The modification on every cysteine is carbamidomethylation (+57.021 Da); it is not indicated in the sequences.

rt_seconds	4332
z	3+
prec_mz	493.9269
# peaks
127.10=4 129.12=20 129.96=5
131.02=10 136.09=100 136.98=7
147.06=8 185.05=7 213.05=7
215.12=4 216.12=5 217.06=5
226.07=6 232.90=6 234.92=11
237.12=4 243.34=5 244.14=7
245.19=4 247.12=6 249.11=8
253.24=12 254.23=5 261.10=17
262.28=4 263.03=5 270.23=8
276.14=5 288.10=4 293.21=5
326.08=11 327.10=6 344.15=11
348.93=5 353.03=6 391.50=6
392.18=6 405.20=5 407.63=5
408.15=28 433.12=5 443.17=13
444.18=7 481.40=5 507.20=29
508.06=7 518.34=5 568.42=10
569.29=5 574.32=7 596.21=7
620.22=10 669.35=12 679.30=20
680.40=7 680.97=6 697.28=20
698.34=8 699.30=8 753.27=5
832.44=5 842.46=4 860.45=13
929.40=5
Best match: IRYYTYLVM[+15.9949]NK - 0.99
Elemental formula: C69H106N16O18S; Error: -0.2 ppm; Bond coverage: 9 of 10; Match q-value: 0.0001; Protein: Complement C3 (C3, P01027); Location: 487-497
Explained peaks: 136.09 -> imm Y, 507.20 -> y(4), 408.15 -> y(3), 129.12 -> y(1)-H2O, 697.28 -> b(5), 679.30 -> b(5)-H2O, 261.10 -> y(2), 860.45 -> b(6), 443.17 -> y(7)²⁺, 669.35 -> a(5), 131.02 -> y(2)²⁺, 620.22 -> y(5), 698.34 -> b(5) 13C, 270.23 -> b(2), 147.06 -> y(1), 680.40 -> b(5)-H2O 13C, 596.21 -> b(4), 508.06 -> y(4) 13C, 392.18 -> y(6)²⁺, 405.20 -> a(3), 433.12 -> b(3)

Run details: The biological source of the sample is Mus musculus. The proteins had been digested by trypsin. MS2 resolution: low (0.5 m/z tolerance).